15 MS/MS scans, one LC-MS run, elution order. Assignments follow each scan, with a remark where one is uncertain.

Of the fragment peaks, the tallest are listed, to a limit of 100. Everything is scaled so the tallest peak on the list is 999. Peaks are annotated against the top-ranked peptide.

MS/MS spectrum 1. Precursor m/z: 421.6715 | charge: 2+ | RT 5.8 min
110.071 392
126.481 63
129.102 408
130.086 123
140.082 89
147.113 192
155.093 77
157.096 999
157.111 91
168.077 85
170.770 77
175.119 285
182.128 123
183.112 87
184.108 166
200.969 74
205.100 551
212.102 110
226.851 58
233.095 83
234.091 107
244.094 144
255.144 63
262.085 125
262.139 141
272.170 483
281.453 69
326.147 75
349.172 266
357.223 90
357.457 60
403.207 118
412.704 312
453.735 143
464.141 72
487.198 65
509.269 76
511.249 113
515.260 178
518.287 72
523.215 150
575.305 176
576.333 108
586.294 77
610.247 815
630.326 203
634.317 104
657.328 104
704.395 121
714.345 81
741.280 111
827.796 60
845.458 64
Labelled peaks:
y1 +K	147.113
y2 +D	262.139
y3 +S	349.172
y4 +C[+71.0371]	523.215
y5 +S	610.247
y6 +M	741.280
b2 +TM	233.095
y1-H2O	129.102
y1-NH3	130.086
a2	205.100
internal SC[+71.0371]SD	464.141
Matches: {"TMSC[+71.0371]SDK": 0.90}

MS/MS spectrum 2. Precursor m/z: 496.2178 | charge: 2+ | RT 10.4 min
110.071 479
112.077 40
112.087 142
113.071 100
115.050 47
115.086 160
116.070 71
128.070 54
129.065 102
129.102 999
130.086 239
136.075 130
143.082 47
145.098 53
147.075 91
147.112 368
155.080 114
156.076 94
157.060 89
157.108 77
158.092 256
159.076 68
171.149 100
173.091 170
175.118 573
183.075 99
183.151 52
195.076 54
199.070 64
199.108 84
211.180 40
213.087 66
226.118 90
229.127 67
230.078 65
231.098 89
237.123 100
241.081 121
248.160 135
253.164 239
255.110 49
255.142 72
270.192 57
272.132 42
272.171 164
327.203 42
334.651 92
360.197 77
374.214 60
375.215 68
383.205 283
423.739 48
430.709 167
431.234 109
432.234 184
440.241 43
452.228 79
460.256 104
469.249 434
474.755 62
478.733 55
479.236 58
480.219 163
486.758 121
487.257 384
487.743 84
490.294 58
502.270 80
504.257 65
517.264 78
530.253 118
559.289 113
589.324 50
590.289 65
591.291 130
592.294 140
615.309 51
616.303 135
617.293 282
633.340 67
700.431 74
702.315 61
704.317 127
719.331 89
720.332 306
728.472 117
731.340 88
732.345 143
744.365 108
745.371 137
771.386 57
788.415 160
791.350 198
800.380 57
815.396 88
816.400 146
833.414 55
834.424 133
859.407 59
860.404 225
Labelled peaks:
y1 +R	175.118
y2 +P	272.171
y4 +EE	530.253
y6 +SS	704.317
y7 +S	791.350
y1-H2O	157.108
y1-NH3	158.092
y2-NH3	255.142
y3-H2O	383.205
b2-H2O	183.075
a2	173.091
imm. R-NH3	112.087
Matches: {"EASSSEEPR": 0.99}
Probable co-eluting peptide: LRESEQAR (2+), giving b2 270.192, y3 374.214, y5 590.289, b5 615.309, y6 719.331

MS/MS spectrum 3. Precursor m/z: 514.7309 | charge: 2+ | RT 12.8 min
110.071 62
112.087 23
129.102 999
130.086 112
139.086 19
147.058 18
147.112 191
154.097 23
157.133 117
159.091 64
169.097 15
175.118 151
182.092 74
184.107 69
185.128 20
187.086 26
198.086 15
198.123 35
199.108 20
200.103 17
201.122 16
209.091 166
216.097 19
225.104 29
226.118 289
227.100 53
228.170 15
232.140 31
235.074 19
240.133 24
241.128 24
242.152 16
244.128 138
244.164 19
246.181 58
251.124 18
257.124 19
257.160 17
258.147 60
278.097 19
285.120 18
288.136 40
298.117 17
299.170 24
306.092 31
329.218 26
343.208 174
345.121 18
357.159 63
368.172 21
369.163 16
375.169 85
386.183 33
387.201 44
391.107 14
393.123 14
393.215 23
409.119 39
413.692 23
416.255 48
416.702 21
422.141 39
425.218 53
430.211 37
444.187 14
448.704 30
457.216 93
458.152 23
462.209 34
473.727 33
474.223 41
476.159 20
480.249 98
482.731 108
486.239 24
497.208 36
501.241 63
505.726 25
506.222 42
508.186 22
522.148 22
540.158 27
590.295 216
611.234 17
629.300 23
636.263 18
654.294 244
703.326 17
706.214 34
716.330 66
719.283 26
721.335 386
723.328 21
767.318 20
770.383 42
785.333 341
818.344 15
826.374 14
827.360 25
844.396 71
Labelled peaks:
y1 +K	147.112
y2 +V	246.181
y3 +M[+15.9949]	393.215
y4 +S	480.249
y5 +C[+71.0371]	654.294
y6 +M	785.333
y7^2 +K	457.216
b2 +DK	244.128
b3 +M	375.169
y1-H2O	129.102
y1-NH3	130.086
y2-H2O	228.170
y3-CH4SO	329.218
y5-CH4SO	590.295
y6-CH4SO	721.335
y6-H2O	767.318
y7-CH4SO^2	425.218
y7-NH3^2	448.704
b2-H2O	226.118
b2-NH3	227.100
b3-H2O	357.159
b6-CH4SO	719.283
p-CH4SO^2	482.731
p-H2O^2	505.726
p-NH3^2	506.222
internal C[+71.0371]SM[+15.9949]-H2O	391.107
internal MC[+71.0371]S	393.123
internal C[+71.0371]SM[+15.9949]	409.119
internal C[+71.0371]SM[+15.9949]V	508.186
internal MC[+71.0371]SM[+15.9949]	540.158
Matches: {"DKMC[+71.0371]SM[+15.9949]VK": 0.90}

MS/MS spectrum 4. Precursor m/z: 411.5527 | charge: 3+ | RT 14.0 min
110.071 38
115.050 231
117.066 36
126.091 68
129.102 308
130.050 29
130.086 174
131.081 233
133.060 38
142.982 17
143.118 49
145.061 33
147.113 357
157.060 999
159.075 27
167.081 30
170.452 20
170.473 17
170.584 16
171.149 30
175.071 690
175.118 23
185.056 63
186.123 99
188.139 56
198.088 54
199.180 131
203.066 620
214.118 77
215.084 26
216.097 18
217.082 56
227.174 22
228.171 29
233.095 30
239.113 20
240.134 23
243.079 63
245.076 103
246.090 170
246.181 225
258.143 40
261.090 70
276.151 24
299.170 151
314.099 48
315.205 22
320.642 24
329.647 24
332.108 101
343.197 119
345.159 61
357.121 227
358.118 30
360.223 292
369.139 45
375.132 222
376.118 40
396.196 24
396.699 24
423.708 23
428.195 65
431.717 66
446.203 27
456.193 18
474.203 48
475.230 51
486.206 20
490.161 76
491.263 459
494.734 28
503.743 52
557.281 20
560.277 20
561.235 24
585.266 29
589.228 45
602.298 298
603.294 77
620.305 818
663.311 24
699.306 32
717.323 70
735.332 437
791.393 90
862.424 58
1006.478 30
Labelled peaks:
y1 +K	147.113
y2 +E	276.151
y7	791.393
y7^2	396.196
y8 +A	862.424
y8^2	431.717
y9^2 +S	475.230
y10 +G	1006.478
y10^2	503.743
y11^2 +L	560.277
b2 +LL	227.174
y1-H2O	129.102
y1-NH3	130.086
y2-H2O	258.143
y10-H2O^2	494.734
a2	199.180
y7^2 isotope	396.699
Matches: {"LLGSAGSNKEEK": 0.90}

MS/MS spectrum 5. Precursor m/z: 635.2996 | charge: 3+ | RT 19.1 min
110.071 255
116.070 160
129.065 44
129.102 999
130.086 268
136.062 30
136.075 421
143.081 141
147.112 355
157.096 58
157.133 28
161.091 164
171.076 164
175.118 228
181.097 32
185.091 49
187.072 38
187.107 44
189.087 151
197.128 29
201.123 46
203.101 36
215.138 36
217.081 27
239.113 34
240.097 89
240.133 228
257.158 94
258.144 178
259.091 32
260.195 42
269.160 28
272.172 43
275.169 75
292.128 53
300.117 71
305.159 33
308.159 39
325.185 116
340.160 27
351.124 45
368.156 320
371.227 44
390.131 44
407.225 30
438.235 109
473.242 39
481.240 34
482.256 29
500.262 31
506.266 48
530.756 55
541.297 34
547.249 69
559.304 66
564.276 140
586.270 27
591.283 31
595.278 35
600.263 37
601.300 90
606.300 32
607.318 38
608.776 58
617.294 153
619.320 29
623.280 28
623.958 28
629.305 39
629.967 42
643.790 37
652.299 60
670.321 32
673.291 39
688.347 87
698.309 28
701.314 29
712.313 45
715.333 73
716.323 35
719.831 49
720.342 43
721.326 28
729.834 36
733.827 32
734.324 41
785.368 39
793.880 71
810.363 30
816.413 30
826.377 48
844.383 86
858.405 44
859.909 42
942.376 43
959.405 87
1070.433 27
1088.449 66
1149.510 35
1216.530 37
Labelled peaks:
y1 +K	147.112
y2 +Q	275.169
y3 +Y	438.235
y4 +Y	601.300
y5 +N	715.333
y6 +E	844.383
y7 +D	959.405
y8 +E	1088.449
y9 +K	1216.530
y9^2	608.776
y10^2 +E	673.291
y11^2 +L	729.834
y12^2 +K	793.880
y13^2 +E	858.405
b2 +ST	189.087
b5 +EKL	559.304
b6 +E	688.347
b8^2 +KE	473.242
b9^2 +D	530.756
b10^2 +E	595.278
b11^2 +N	652.299
b12^2 +Y	733.827
y1-H2O	129.102
y1-NH3	130.086
y2-H2O	257.158
y2-NH3	258.144
y5-NH3	698.309
y6-H2O	826.377
y7-NH3	942.376
y8-H2O	1070.433
y9-NH3^2	600.263
y11-NH3^2	721.326
y12-NH3^2	785.368
b2-H2O	171.076
b3-H2O	300.117
b5-H2O	541.297
b10-H2O^2	586.270
b11-NH3^2	643.790
a2	161.091
p-H2O^3	629.305
internal YQ	292.128
internal EKL	371.227
imm. Y	136.075
b12^2 isotope	734.324
Matches: {"STEKLEKEDENYYQK": 0.99}

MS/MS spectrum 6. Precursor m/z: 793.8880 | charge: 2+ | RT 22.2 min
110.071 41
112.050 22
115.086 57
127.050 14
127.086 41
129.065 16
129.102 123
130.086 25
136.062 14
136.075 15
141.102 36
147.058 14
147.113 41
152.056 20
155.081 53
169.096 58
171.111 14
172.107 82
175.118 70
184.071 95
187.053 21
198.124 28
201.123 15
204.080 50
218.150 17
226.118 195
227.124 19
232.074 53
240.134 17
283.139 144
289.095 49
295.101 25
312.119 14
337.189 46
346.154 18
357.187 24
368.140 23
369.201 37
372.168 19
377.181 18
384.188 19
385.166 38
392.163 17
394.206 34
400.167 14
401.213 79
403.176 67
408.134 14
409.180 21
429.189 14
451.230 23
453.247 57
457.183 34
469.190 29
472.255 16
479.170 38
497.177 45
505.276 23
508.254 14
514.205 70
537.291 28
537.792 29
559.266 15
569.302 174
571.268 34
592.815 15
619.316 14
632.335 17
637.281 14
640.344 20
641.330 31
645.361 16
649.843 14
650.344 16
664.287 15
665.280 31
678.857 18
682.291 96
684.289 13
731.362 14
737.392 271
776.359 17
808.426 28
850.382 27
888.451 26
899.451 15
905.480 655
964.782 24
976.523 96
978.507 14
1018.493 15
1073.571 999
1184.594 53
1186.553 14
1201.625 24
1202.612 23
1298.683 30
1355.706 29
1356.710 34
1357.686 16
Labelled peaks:
y1 +R	175.118
y3 +PE	401.213
y4 +A	472.255
y5 +P	569.302
y6 +A	640.344
y7 +P	737.392
y8 +A	808.426
y9 +P	905.480
y9^2	453.247
y10 +A	976.523
y11 +P	1073.571
y11^2	537.291
y12 +Q	1201.625
y13 +P	1298.683
y13^2	649.843
y14 +G	1355.706
b2 +GC[+71.0371]	232.074
b3 +G	289.095
b5 +PQ	514.205
b7 +PA	682.291
b9 +PA	850.382
b13	1186.553
y3-NH3	384.188
y9-NH3	888.451
y12-NH3	1184.594
y13-NH3^2	641.330
b4-H2O	368.140
b5-NH3	497.177
b7-H2O	664.287
b7-NH3	665.280
a2	204.080
internal GP-CO	127.086
internal PA-CO	141.102
internal GP	155.081
internal PA	169.096
internal PQ-CO	198.124
internal PQ	226.118
internal APA	240.134
internal GPQ	283.139
internal PQPA	394.206
internal C[+71.0371]GPQ	457.183
internal PAPAPA	505.276
y11^2 isotope	537.792
y13^2 isotope	650.344
y14 isotope	1356.710
Matches: {"GC[+71.0371]GPQPAPAPAPAPER": 0.90}

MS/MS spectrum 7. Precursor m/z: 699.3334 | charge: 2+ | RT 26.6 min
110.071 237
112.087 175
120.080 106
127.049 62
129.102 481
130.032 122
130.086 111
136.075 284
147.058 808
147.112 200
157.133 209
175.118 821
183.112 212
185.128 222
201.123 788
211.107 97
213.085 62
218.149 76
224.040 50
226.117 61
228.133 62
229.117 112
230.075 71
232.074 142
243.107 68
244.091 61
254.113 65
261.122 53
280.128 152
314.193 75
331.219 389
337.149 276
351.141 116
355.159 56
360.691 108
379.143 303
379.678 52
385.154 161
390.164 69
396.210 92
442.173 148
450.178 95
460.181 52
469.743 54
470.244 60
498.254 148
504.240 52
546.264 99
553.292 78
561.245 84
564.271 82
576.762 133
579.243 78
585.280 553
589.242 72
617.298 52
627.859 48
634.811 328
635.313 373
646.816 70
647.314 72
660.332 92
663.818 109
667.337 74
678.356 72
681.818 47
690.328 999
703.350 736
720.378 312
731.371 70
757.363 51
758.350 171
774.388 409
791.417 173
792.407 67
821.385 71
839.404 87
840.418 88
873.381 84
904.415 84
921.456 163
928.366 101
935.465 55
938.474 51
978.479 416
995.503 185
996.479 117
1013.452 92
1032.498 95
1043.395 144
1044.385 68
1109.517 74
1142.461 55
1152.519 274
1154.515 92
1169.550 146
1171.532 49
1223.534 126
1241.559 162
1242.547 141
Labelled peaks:
y1 +R	175.118
y2 +R	331.219
y5 +PYE	720.378
y5^2	360.691
y6 +A	791.417
y6^2	396.210
y7 +F	938.474
y7^2	469.743
y8 +G	995.503
y8^2	498.254
y9 +C[+71.0371]	1169.550
y9^2	585.280
y10^2 +V	634.811
b2 +EV	229.117
b4 +C[+71.0371]G	460.181
b10	1223.534
y2-NH3	314.193
y5-NH3	703.350
y6-NH3	774.388
y7-NH3	921.456
y8-NH3	978.479
y9-NH3	1152.519
y9-NH3^2	576.762
b2-H2O	211.107
b3-H2O	385.154
b4-H2O	442.173
b5-H2O	589.242
a2	201.123
p-H2O^2	690.328
internal C[+71.0371]G	232.074
internal PY	261.122
internal C[+71.0371]GF	379.143
internal PYE	390.164
internal C[+71.0371]GFA	450.178
internal PYER	546.264
imm. R-NH3	112.087
imm. F	120.080
imm. Y	136.075
y7^2 isotope	470.244
y10^2 isotope	635.313
Matches: {"EVC[+71.0371]GFAPYERR": 0.90}

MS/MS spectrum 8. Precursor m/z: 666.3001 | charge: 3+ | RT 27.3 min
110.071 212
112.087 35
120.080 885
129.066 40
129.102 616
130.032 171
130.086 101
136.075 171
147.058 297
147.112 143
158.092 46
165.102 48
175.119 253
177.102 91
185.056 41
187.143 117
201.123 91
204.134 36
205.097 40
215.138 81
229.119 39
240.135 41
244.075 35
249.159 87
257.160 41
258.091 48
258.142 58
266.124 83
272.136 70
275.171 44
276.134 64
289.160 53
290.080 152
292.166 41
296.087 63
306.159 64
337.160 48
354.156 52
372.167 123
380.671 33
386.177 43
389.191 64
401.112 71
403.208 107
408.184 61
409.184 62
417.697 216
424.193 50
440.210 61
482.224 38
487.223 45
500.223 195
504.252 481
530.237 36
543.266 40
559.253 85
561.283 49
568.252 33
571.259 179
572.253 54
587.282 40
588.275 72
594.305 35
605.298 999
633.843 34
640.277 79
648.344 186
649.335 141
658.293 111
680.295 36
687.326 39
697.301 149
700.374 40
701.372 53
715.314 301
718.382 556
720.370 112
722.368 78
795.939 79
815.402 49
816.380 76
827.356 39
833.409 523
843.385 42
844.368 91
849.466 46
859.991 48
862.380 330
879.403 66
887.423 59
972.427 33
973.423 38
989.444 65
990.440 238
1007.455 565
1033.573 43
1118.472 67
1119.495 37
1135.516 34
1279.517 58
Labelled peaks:
y1 +R	175.119
y2 +N	289.160
y3 +N	403.208
y4 +T	504.252
y5 +T	605.298
y6 +L	718.382
y7 +D	833.409
y8 +C[+71.0371]	1007.455
y9 +Q	1135.516
b3 +FSH	372.167
b4 +Q	500.223
b5 +A	571.259
b6 +S	658.293
b7 +G	715.314
b8 +F	862.380
b9 +Q	990.440
b11 +C[+71.0371]D	1279.517
y1-NH3	158.092
y2-NH3	272.136
y3-NH3	386.177
y4-NH3	487.223
y5-H2O	587.282
y5-NH3	588.275
y6-H2O	700.374
y7-H2O	815.402
y7-NH3	816.380
y8-H2O	989.444
y9-H2O^2	559.253
b3-H2O	354.156
b6-H2O	640.277
b7-H2O	697.301
b8-H2O	844.368
b9-H2O	972.427
a5	543.266
internal GF-CO	177.102
internal LT-CO	187.143
internal DL-CO	201.123
internal GF	205.097
internal LT	215.138
internal DL	229.119
internal HQ	266.124
internal FQ	276.134
internal C[+71.0371]D	290.080
internal HQA	337.160
internal SHQA	424.193
imm. H	110.071
imm. R-NH3	112.087
imm. F	120.080
b9-H2O isotope	973.423
Matches: {"FSHQASGFQC[+71.0371]DLTTNNR": 0.90}

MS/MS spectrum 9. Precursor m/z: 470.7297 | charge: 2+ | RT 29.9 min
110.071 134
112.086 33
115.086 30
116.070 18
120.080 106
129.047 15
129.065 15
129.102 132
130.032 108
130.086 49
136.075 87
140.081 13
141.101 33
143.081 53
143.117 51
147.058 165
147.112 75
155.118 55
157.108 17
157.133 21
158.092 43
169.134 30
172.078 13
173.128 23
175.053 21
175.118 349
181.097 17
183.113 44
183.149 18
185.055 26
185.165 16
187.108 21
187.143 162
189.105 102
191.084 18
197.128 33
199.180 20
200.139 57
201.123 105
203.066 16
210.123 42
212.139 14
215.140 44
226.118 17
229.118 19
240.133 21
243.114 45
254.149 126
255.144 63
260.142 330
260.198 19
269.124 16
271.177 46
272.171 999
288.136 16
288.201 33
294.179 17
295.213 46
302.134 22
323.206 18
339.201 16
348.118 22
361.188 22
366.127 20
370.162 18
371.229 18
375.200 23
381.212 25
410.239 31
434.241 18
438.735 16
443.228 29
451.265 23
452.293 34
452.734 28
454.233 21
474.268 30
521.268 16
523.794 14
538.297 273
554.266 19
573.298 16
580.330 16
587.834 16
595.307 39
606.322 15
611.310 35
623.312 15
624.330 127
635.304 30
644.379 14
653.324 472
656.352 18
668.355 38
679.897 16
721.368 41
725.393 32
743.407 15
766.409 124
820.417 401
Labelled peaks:
y1 +R	175.118
y2 +L	288.201
y3 +Y	451.265
y4 +S	538.297
y5 +D	653.324
y6 +L	766.409
b2 +C[+71.0371]L	288.136
y1-H2O	157.108
y1-NH3	158.092
y2-NH3	271.177
y3-NH3	434.241
y4-NH3	521.268
a1	147.058
a2	260.142
internal DSY-H2O	348.118
internal DSY	366.127
imm. R-NH3	112.086
imm. Y	136.075
Matches: {"C[+71.0371]LDSYLR": 0.90}

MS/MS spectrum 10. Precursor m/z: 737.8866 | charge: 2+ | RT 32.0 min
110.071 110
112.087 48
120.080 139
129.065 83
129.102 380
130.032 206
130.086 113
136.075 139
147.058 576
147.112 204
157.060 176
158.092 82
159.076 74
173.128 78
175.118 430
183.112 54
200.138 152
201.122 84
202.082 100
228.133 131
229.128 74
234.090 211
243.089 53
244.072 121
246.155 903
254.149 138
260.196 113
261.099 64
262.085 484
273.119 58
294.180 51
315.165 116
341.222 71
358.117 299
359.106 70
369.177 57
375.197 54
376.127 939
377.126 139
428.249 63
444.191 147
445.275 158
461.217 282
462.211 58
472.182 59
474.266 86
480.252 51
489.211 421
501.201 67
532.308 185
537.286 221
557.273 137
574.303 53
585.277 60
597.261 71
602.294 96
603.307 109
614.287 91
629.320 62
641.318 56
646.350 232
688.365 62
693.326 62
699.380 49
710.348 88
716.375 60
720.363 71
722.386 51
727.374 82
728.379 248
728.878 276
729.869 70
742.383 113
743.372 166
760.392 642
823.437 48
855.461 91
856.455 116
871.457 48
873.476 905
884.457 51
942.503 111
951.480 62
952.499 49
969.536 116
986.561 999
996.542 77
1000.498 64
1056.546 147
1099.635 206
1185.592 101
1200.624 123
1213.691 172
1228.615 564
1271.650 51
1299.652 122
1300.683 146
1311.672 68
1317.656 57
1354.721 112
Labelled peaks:
y1 +K	147.112
y2 +I	260.196
y4 +GQ	445.275
y5 +S	532.308
y6 +N	646.350
y7 +N	760.392
y8 +L	873.476
y9 +L	986.561
y10 +I	1099.635
y11 +N	1213.691
b2 +C[+71.0371]S	262.085
b3 +N	376.127
b4 +I	489.211
b5 +L	602.294
y1-H2O	129.102
y1-NH3	130.086
y4-NH3	428.249
y6-NH3	629.320
y6-NH3^2	315.165
y7-H2O	742.383
y7-NH3	743.372
y8-H2O	855.461
y8-NH3	856.455
y9-NH3	969.536
b2-H2O	244.072
b3-H2O	358.117
b4-NH3	472.182
a1	147.058
a2	234.090
a4	461.217
a5	574.303
p-H2O^2	728.878
internal NI-CO	200.138
internal SN	202.082
internal NI	228.133
internal SGQ	273.119
Matches: {"C[+71.0371]SNILLNNSGQIK": 0.90}

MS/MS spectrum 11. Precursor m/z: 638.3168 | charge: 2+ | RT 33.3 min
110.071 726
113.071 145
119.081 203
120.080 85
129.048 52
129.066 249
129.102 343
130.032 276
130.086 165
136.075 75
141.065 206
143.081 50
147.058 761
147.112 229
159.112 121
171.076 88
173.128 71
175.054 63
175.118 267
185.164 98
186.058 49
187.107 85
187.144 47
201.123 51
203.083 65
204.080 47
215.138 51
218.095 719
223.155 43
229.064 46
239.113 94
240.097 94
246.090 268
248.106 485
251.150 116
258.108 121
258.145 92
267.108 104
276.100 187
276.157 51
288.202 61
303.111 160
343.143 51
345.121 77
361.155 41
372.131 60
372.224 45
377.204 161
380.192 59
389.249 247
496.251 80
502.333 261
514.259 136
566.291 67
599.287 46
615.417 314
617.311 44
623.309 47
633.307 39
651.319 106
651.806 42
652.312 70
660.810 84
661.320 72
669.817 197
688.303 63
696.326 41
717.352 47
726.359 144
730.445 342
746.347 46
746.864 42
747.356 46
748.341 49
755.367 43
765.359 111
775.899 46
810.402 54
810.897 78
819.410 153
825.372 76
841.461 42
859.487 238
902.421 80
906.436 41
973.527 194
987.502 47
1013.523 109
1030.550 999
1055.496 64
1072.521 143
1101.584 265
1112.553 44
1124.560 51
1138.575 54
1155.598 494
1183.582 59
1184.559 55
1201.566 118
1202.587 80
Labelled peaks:
y1 +R	175.118
y2 +L	288.202
y3 +T	389.249
y4 +I	502.333
y5 +I	615.417
y6 +D	730.445
y7 +E	859.487
y8 +N	973.527
y9 +G	1030.550
y10 +A	1101.584
b2 +C[+71.0371]A	246.090
b3 +G	303.111
y3-NH3	372.224
y9-NH3	1013.523
a1	147.058
a2	218.095
Matches: {"C[+71.0371]AGNEDIITLR": 0.90}

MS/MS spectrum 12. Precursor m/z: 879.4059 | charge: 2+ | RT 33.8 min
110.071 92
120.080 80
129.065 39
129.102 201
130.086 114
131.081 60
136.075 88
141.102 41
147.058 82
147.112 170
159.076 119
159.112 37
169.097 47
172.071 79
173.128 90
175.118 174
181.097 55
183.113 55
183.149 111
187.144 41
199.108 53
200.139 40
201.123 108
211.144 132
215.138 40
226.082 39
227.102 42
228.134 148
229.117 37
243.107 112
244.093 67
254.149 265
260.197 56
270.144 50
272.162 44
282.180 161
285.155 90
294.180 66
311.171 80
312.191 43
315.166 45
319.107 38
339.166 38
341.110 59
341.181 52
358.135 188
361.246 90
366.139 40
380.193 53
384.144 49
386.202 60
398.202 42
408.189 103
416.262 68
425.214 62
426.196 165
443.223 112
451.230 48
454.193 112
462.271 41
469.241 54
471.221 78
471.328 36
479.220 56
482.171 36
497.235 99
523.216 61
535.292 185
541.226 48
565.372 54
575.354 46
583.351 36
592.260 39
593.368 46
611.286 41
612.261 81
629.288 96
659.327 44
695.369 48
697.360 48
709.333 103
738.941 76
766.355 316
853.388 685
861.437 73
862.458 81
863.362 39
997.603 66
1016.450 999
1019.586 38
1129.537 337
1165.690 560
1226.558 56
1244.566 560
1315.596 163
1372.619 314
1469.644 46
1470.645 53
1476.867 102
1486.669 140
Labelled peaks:
y1 +K	147.112
y2 +L	260.197
y3 +T	361.246
y4 +C[+71.0371]	535.292
y5 +C[+71.0371]	709.333
y6 +G	766.355
y7 +S	853.388
y8 +Y	1016.450
y9 +I	1129.537
y10 +D	1244.566
y11 +A	1315.596
y12 +G	1372.619
y13 +N	1486.669
b2 +AS	159.076
b3 +L	272.162
b4 +N	386.202
b5 +G	443.223
b7 +AD	629.288
y1-H2O	129.102
y1-NH3	130.086
y10-H2O	1226.558
y13-NH3	1469.644
b3-H2O	254.149
b5-H2O	425.214
b5-NH3	426.196
b6-NH3	497.235
b7-NH3	612.261
a2	131.081
internal GA	129.065
internal NG	172.071
internal SL-CO	173.128
internal SL-H2O	183.113
internal TL-CO	187.144
internal LN-CO	200.139
internal SL	201.123
internal TL	215.138
internal LN	228.134
internal DI	229.117
internal NGA	243.107
internal GAD	244.093
internal LNG	285.155
internal SLN	315.166
internal SGC[+71.0371]	319.107
internal NGAD	358.135
internal YSGC[+71.0371]	482.171
imm. Y	136.075
y13-NH3 isotope	1470.645
Matches: {"ASLNGADIYSGC[+71.0371]C[+71.0371]TLK": 0.90}

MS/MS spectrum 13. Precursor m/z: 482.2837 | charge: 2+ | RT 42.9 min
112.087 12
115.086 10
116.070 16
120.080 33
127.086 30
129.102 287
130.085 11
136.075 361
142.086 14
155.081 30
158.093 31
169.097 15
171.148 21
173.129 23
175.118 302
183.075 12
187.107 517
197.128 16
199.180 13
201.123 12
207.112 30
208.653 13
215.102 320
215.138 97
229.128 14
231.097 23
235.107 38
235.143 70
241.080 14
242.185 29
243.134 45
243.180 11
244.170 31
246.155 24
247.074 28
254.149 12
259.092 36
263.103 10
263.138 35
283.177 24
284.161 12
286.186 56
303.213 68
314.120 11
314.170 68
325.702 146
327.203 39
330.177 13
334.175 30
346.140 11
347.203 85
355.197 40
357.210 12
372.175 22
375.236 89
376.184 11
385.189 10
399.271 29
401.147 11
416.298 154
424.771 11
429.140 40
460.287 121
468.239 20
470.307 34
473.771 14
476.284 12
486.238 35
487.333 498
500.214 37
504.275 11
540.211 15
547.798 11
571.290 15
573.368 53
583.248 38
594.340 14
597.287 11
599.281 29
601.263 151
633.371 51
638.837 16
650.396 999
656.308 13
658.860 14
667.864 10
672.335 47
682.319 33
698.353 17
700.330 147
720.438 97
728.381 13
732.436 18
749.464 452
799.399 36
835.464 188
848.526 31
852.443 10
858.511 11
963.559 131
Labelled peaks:
y4	460.287
y6 +IF	720.438
y7 +D	835.464
b3 +KDI	357.210
b4 +F	504.275
y1-H2O	129.102
y1-NH3	130.085
a4	476.284
p-NH3^2	473.771
p	963.559
imm. F	120.080
Matches: {"KDIFKANK": 0.65, "KDLATLFR": 0.05, "anything else": 0.30}

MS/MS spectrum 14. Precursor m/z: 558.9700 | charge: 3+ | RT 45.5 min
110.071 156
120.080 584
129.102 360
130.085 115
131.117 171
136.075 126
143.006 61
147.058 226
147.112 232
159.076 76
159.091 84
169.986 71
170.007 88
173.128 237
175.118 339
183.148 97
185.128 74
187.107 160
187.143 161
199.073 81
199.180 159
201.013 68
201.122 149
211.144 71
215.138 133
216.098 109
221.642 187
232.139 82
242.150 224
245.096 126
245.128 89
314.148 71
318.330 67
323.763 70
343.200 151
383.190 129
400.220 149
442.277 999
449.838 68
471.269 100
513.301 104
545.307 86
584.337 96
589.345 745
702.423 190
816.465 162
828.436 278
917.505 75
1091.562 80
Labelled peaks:
y1 +R	175.118
y2 +G	232.139
y4 +PL	442.277
y4^2	221.642
y5 +F	589.345
y6 +I	702.423
y7 +N	816.465
y8 +T	917.505
y9 +C[+71.0371]	1091.562
b2 +IQ	242.150
b4 +SA	400.220
b5 +I	513.301
b6 +A	584.337
y6-NH3^2	343.200
b4-NH3	383.190
internal SA	159.076
internal PL-CO	183.148
internal AI	185.128
internal PL	211.144
internal QS	216.098
internal FP	245.128
imm. F	120.080
Matches: {"IQSAIAC[+71.0371]TNIFPLGR": 0.90}

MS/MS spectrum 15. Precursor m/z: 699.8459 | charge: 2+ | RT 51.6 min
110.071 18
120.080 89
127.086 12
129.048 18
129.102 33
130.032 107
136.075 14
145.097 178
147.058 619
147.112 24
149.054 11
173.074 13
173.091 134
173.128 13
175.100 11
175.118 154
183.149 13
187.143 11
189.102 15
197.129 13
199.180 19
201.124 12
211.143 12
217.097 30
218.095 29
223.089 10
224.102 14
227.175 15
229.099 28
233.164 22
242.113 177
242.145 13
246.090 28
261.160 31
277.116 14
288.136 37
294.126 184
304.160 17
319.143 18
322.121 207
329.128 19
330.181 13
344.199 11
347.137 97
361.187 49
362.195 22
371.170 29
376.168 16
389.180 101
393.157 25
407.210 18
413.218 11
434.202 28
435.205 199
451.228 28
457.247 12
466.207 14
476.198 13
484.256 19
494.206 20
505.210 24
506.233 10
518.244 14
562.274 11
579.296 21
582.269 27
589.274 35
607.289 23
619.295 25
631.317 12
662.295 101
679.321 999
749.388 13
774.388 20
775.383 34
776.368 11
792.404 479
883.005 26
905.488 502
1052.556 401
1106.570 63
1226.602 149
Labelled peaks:
y1 +R	175.118
y2 +E	304.160
y3 +F	451.228
y4 +M	582.269
y5 +P	679.321
y6 +L	792.404
y7 +L	905.488
y8 +F	1052.556
y9 +C[+71.0371]	1226.602
b2 +TA	173.091
b3 +C[+71.0371]	347.137
b4 +F	494.206
b5 +L	607.289
y3-NH3	434.202
y5-NH3	662.295
y6-H2O	774.388
y6-NH3	775.383
b3-H2O	329.128
b4-H2O	476.198
b5-H2O	589.274
a2	145.097
a3	319.143
a4	466.207
a5	579.296
internal LP-CO	183.149
internal LL-CO	199.180
internal LP	211.143
internal AC[+71.0371]-CO	218.095
internal LL	227.175
internal PM	229.099
internal FL-CO	233.164
internal AC[+71.0371]	246.090
internal FL	261.160
internal FE	277.116
internal C[+71.0371]F-CO	294.126
internal C[+71.0371]F	322.121
internal PMF	376.168
internal AC[+71.0371]F	393.157
internal C[+71.0371]FL	435.205
internal PMFE	505.210
imm. F	120.080
Matches: {"TAC[+71.0371]FLLPMFER": 0.90}

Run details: The sample was obtained from Homo sapiens. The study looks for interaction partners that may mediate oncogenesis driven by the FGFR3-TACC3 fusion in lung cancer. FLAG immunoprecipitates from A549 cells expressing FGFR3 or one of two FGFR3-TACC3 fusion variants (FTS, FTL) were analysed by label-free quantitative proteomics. Conditions of this sample: strain: A549; material: cell lysate immunoprecipitate; genotype: FGFR3 overexpression; extract: anti-FLAG immunoprecipitation. The enzyme used for digestion was trypsin. Acquisition: HCD on Orbitrap Exploris 480.